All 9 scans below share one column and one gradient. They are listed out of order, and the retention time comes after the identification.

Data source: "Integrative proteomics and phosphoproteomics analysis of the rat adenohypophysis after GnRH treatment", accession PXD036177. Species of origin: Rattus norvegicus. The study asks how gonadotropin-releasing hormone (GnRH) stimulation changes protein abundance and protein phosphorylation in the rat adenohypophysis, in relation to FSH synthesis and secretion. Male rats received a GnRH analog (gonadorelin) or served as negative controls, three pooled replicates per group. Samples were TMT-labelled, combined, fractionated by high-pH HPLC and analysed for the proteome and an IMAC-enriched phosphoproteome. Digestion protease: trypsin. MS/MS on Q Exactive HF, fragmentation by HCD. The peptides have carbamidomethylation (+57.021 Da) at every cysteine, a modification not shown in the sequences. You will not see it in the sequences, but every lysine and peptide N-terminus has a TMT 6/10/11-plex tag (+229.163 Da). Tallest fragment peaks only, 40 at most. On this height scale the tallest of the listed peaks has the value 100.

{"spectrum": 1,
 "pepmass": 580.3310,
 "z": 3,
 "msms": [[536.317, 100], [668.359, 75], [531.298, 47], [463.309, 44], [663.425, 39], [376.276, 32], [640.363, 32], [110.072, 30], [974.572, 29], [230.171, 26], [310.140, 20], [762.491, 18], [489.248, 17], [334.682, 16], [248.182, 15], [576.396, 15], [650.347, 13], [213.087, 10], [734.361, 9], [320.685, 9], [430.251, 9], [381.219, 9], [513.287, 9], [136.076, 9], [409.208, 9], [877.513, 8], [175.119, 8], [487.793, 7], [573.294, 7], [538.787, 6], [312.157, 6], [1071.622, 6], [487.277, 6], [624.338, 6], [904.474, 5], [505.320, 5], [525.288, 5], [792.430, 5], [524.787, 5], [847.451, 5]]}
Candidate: EATHPPDVSISK - 99%
Fragment assignments: 110.07: H immonium | 213.09: internal PD | 230.17: intact tag | 310.14: internal PPD | 312.16: internal PDV | 334.68: b4^2+ | 376.28: y1 | 409.21: internal PPDV | 430.25: b2 | 463.31: y2 | 487.79: y7^2+ | 489.25: b7^2+ | 513.29: b3-H2O | 531.30: b3 | 536.32: y8^2+ | 538.79: b8^2+ | 573.29: b9-H2O^2+ | 576.40: y3 | 640.36: a4 | 650.35: b4-H2O | 663.43: y4 | 668.36: b4 | 762.49: y5 | 877.51: y6 | 974.57: y7 | 1071.62: y8
Retention time: 26.6 min

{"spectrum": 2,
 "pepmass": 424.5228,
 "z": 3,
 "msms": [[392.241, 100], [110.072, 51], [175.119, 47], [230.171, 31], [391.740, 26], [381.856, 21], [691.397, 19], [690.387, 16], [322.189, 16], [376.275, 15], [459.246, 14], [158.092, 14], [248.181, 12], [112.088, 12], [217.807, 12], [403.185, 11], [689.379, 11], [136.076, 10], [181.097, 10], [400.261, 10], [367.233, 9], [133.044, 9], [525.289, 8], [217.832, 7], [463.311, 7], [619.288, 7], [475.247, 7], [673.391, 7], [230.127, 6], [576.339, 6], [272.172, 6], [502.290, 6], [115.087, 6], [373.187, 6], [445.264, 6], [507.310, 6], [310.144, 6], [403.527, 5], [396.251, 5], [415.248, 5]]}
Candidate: M(+15.99)M(+15.99)ECHFR - 99%
Fragment assignments: 110.07: H immonium | 112.09: R-NH3 immonium | 133.04: C(cam) immonium | 158.09: y1-NH3 | 175.12: y1 | 230.13: y3^2+ | 230.17: intact tag | 310.14: y4^2+ | 322.19: y2 | 459.25: y3 | 619.29: y4
Retention time: 9.4 min

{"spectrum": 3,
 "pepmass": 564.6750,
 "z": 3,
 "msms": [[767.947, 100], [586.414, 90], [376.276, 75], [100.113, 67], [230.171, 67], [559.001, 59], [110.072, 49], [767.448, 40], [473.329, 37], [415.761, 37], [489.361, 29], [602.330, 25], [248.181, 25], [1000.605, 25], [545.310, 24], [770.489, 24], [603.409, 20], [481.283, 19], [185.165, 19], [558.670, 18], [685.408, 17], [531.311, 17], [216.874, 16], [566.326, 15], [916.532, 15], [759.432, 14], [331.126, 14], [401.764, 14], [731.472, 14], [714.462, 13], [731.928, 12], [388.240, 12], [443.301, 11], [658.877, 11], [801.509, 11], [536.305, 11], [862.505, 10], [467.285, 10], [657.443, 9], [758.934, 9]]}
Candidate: KNEMQNLK - 99%
Fragment assignments: 230.17: intact tag | 376.28: y1 | 415.76: b3^2+ | 481.28: b4^2+ | 489.36: y2 | 536.31: b5-H2O^2+ | 545.31: b5^2+ | 558.67: p-H2O^3+ | 559.00: p-NH3^3+ | 602.33: b6^2+ | 603.41: y3 | 658.88: b7^2+ | 731.47: y4 | 862.51: y5
Retention time: 24.7 min

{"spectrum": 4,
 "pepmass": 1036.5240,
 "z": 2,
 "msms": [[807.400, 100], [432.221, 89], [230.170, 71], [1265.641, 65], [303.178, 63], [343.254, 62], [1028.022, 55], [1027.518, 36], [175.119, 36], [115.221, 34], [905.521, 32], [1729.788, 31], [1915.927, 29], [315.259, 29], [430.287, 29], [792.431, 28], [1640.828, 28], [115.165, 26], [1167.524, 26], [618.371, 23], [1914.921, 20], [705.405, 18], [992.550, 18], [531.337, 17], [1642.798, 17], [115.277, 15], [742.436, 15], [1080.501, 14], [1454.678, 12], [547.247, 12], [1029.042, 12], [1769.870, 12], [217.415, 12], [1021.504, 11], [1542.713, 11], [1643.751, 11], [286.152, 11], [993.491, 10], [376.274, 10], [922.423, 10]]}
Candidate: LSTSSSISSADLFDEQR - 99%
Fragment assignments: 175.12: y1 | 230.17: intact tag | 286.15: y2-NH3 | 303.18: y2 | 315.26: a1 | 343.25: b1 | 430.29: b2 | 432.22: y3 | 531.34: b3 | 547.25: y4 | 618.37: b4 | 705.41: b5 | 792.43: b6 | 807.40: y6 | 905.52: b7 | 922.42: y7 | 992.55: b8 | 1027.52: p-H2O^2+ | 1028.02: p-H2O^2+ iso1 | 1080.50: y9 | 1167.52: y10 | 1265.64: b11 | 1454.68: y13 | 1640.83: b14 | 1729.79: y16 | 1769.87: b15
Retention time: 43.5 min

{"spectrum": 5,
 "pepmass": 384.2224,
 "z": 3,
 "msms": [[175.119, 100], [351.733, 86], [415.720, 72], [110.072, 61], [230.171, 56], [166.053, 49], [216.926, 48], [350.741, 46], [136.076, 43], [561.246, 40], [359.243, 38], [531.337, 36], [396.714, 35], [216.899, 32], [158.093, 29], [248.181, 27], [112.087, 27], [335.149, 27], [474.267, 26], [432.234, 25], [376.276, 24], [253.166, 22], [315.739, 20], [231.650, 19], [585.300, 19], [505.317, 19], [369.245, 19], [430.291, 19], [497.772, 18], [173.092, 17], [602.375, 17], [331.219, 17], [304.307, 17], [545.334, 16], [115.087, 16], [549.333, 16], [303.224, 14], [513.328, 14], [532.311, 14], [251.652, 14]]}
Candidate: RYQDAIR - 98%
Fragment assignments: 112.09: R-NH3 immonium | 136.08: Y immonium | 158.09: y1-NH3 | 175.12: y1 | 230.17: intact tag | 359.24: y3 | 396.71: b4^2+ | 432.23: b5^2+ | 474.27: y4 | 532.31: b2-NH3 | 549.33: b2 | 585.30: y5-NH3
Retention time: 13.4 min

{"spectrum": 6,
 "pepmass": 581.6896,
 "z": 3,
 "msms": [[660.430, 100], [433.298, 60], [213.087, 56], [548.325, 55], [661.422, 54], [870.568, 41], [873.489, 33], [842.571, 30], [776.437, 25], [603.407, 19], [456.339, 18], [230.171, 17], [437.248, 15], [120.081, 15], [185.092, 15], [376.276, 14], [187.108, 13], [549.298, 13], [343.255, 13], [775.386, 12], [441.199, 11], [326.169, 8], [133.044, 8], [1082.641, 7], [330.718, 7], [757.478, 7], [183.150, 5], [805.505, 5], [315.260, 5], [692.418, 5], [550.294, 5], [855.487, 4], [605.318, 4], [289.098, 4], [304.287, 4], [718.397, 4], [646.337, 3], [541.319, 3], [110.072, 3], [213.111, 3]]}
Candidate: LLFGPLPDLDGK - 99%
Fragment assignments: 120.08: F immonium | 185.09: internal PD-CO | 213.09: internal PD | 230.17: intact tag | 315.26: a1 | 326.17: internal LPD | 343.26: b1 | 376.28: y1 | 433.30: y2 | 437.25: y6^2+ | 441.20: internal PDLD | 456.34: b2 | 548.33: y3 | 603.41: b3 | 660.43: b4 | 757.48: b5 | 776.44: y5 | 842.57: a6 | 855.49: y6-H2O | 870.57: b6 | 873.49: y6 | 1082.64: b8
Retention time: 53.4 min

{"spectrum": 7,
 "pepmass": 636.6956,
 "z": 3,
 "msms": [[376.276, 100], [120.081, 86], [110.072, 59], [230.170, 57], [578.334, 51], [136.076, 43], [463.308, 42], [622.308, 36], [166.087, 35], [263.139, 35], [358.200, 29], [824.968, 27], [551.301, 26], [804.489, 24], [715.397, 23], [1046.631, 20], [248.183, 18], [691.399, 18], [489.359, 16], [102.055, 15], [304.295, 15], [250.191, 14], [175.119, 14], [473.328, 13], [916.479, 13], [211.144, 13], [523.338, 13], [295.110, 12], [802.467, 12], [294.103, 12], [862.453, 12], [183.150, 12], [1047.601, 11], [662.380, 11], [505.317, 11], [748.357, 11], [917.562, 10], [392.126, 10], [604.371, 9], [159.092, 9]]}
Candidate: NFISLLEFHDSK - 99%
Fragment assignments: 102.06: E immonium | 110.07: H immonium | 120.08: F immonium | 230.17: intact tag | 358.20: y4^2+ | 376.28: y1 | 463.31: y2 | 578.33: y3 | 604.37: b3 | 691.40: b4 | 715.40: y4 | 804.49: b5 | 862.45: y5 | 917.56: b6
Retention time: 48.9 min

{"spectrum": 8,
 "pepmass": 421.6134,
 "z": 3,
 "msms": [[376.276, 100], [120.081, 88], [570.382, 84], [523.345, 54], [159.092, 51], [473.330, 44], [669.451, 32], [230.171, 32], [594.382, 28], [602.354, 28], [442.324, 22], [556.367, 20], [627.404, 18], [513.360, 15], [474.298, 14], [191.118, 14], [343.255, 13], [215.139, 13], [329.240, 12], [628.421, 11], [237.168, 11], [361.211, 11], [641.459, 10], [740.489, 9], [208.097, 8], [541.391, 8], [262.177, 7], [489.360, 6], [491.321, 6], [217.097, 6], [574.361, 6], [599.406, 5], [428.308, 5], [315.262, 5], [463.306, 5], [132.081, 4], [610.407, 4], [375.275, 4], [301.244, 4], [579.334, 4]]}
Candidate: LVAGVAFK - 99%
Fragment assignments: 120.08: F immonium | 230.17: intact tag | 262.18: y2^2+ | 315.26: a1 | 343.26: b1 | 376.28: y1 | 442.32: b2 | 513.36: b3 | 523.35: y2 | 570.38: b4 | 594.38: y3 | 641.46: a5 | 669.45: b5 | 740.49: b6
Retention time: 44.7 min

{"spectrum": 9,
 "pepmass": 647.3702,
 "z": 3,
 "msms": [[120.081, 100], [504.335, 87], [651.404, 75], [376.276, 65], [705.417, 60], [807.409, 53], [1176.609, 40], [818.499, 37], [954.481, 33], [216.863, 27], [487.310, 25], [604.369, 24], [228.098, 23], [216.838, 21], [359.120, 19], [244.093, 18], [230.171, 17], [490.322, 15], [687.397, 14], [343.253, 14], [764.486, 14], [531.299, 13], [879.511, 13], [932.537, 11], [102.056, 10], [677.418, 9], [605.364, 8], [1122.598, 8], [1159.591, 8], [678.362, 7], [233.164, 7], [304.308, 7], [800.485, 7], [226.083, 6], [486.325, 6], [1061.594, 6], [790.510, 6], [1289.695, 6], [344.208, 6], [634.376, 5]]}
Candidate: LFNTLNEDLFQK - 99%
Fragment assignments: 102.06: E immonium | 120.08: F immonium | 226.08: internal NE-H2O | 230.17: intact tag | 244.09: internal NE | 343.25: b1 | 359.12: internal NED | 376.28: y1 | 486.33: y2-H2O | 487.31: y2-NH3 | 490.32: b2 | 504.34: y2 | 604.37: b3 | 634.38: y3-NH3 | 651.40: y3 | 677.42: a4 | 687.40: b4-H2O | 705.42: b4 | 764.49: y4 | 800.49: b5-H2O | 818.50: b5 | 879.51: y5 | 932.54: b6 | 1061.59: b7 | 1122.60: y7 | 1159.59: b8-NH3 | 1176.61: b8 | 1289.70: b9
Retention time: 51.0 min